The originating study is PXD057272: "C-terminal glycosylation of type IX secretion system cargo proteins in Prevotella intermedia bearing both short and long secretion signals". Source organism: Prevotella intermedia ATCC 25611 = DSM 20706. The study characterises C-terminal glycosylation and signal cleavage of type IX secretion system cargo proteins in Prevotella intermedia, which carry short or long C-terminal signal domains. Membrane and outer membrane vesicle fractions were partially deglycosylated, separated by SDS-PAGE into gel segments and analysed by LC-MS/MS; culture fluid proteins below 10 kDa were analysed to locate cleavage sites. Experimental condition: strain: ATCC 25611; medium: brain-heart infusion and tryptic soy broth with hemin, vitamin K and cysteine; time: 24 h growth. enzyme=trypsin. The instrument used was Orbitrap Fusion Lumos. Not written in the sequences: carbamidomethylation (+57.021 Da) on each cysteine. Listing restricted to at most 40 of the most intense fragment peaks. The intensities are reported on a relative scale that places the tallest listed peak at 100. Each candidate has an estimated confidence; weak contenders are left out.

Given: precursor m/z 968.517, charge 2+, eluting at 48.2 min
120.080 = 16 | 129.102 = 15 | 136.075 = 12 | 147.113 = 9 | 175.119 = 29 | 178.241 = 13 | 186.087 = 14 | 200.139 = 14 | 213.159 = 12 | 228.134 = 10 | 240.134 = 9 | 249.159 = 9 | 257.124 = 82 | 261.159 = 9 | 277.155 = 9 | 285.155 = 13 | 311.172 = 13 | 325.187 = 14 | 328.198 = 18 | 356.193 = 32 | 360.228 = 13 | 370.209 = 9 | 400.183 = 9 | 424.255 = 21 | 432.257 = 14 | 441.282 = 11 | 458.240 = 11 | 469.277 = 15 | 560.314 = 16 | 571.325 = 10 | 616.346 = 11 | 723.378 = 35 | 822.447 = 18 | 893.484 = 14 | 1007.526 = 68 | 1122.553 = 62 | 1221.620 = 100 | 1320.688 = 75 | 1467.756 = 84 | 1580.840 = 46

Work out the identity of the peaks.
175.12 → y1
432.26 → y4
560.31 → y5
723.38 → y6
822.45 → y7
893.48 → y8
1007.53 → y9
1122.55 → y10
1221.62 → y11
1320.69 → y12
1467.76 → y13
1580.84 → y14
257.12 → b3
356.19 → b4
469.28 → b5
616.35 → b6
328.20 → y3-NH3
441.28 → a5
186.09 → int(GQ)
200.14 → int(QV-CO)
213.16 → int(VL)
228.13 → int(QV)
261.16 → int(LF)
285.16 → int(GQV)
360.23 → int(VLF)
400.18 → int(VDNA)
120.08 → immonium F
136.08 → immonium Y

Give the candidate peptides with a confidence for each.
AGQVLFVVDNAVYQSAVR
Certainty: very strong, 99%
Other candidates: nothing close

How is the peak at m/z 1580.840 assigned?
The signal at m/z 1580.840 is annotated y14: the last 14 residues (LFVVDNAVYQSAVR), charge 1+.

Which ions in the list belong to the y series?
y1, y4, y5, y6, y7, y8, y9, y10, y11, y12, y13 and y14.

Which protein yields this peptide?
Efflux transporter periplasmic adaptor subunit (CTI16_02265, A0AAJ3RJL4), residues 82 to 99; it is shared, with other genes numbering 13.